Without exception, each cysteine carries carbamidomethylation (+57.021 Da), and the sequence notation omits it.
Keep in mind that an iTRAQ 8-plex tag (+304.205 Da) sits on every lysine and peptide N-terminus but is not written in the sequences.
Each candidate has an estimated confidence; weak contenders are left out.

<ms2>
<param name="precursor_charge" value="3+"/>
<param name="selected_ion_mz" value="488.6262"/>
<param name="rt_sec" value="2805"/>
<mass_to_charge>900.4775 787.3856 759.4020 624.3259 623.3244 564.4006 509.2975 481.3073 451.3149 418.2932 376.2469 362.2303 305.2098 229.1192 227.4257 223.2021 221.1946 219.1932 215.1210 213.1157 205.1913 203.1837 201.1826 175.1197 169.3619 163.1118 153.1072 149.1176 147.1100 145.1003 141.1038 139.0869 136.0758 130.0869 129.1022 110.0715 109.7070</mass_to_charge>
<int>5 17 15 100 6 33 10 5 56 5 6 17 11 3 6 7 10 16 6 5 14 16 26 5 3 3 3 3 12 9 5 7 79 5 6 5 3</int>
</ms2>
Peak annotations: 451.3149 y1, 564.4006 y2, 362.2303 b1, 509.2975 b2, 624.3259 b3, 787.3856 b4, 900.4775 b5, 481.3073 a2, 136.0758 immonium Y, 305.2098 intact tag
Proposed sequence: GFDYLLK 98%
Modifications: only the fixed ones
Formula: C56[13C]14H110N14[15N]2O17
Precursor error: -5.3 ppm
Share of listed intensity explained: 61%
Bonds covered: 6 of 6
Precursor neutral mass: 1462.857 Da

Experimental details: Sample species: Capra hircus. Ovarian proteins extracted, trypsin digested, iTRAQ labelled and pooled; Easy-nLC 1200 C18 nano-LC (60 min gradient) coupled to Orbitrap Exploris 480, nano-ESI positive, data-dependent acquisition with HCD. Sample conditions: strain: Anhui white goat; material: ovary; itraq mix: prepubertal and pubertal ovaries. The digesting enzyme was trypsin.